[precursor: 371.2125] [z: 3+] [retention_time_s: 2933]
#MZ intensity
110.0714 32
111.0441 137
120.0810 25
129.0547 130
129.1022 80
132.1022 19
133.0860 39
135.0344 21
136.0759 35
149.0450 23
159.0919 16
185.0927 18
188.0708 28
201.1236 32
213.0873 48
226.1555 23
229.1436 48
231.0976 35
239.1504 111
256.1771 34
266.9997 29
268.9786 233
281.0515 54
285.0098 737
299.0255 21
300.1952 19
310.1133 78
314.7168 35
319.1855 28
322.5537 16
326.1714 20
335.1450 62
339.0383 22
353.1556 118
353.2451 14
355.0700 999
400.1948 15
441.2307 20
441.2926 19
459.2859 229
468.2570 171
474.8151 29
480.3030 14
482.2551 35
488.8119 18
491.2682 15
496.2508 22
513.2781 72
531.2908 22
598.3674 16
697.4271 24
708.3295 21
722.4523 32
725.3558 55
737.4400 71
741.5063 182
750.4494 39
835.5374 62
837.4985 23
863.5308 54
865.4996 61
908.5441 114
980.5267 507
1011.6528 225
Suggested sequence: VRPDLRQDL 99%
Mods: none
Formula: C47H82N16O15
Calculated mass: 1110.6146 Da
Explained intensity: 22%
Protein match: Structure-specific endonuclease subunit SLX1 (SLX1A, Q9BQ83)
Taxon: Homo sapiens
Stretches of unproven order: V1-R2, P3-D4
Peaks accounted for: y1+ at 132.1022, y4+ at 531.2908, b2+ at 256.1771, b4+ at 468.2570, b6+ at 737.4400, b7+ at 865.4996, b8+ at 980.5267, y4-H2O+ at 513.2781, b2-NH3+ at 239.1504, b2-NH3++ at 120.0810, b8-NH3++ at 482.2551, internal PDL at 326.1714, internal RQD at 400.1948, internal PDLRQD at 725.3558

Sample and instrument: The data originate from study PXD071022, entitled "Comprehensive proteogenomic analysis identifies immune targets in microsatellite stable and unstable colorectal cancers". The sample was sourced from Homo sapiens. Sample preparation did not include digestion with a protease. Acquisition instrument: Orbitrap Ascend.